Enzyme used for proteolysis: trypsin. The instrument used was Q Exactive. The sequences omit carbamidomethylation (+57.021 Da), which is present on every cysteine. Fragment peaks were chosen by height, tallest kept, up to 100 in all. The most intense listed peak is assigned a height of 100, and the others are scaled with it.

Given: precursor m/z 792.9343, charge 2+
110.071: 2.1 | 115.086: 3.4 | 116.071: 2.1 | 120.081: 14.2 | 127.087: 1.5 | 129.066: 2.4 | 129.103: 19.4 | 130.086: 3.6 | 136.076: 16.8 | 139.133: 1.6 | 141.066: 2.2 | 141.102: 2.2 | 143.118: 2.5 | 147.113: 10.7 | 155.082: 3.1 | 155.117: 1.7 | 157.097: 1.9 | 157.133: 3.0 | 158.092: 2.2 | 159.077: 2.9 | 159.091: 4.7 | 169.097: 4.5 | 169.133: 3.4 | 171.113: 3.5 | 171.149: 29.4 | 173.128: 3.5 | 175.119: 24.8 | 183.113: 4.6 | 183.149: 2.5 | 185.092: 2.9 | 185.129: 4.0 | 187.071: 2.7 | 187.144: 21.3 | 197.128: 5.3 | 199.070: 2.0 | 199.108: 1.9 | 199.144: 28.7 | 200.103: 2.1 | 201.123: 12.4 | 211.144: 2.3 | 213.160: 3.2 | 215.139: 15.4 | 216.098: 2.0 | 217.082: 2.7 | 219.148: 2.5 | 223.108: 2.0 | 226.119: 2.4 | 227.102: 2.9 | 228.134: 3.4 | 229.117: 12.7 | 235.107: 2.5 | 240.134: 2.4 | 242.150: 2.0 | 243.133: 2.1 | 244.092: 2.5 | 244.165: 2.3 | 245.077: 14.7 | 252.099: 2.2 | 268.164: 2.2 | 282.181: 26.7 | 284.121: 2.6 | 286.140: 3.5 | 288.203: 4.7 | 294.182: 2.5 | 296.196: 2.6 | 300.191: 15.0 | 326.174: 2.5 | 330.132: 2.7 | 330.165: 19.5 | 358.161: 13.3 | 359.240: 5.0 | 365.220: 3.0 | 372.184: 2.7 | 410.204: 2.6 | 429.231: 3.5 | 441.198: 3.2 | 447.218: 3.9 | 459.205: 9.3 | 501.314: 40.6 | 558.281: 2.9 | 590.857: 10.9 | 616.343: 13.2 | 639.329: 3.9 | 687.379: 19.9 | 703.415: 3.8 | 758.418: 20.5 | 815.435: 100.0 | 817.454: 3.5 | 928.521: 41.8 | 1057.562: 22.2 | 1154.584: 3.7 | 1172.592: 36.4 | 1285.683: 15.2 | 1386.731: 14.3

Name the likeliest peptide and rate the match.
VVTLDELGAADAAALR, near certain, 99%

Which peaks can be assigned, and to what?
129.066 internal GA
143.118 internal LG-CO
157.133 internal AL-CO
158.092 y1-NH3
159.077 internal AD-CO
171.113 internal LG
171.149 a2
173.128 internal VT-CO
175.119 y1
183.113 internal VT-H2O
185.129 internal AL
187.071 internal AD
187.144 internal TL-CO
197.128 internal TL-H2O
199.144 b2
200.103 internal GAA
201.123 internal VT
215.139 internal TL
217.082 internal DE-CO
229.117 internal LD
242.150 internal LGA
243.133 internal EL
245.077 internal DE
282.181 b3-H2O
288.203 y2
300.191 b3
330.165 internal TLD
358.161 internal LDE
359.240 y3
429.231 internal VTLD
459.205 internal TLDE
501.314 y5
616.343 y6
639.329 b6-H2O
687.379 y7
758.418 y8
815.435 y9
928.521 y10
1057.562 y11
1154.584 y12-H2O
1172.592 y12
1285.683 y13
1386.731 y14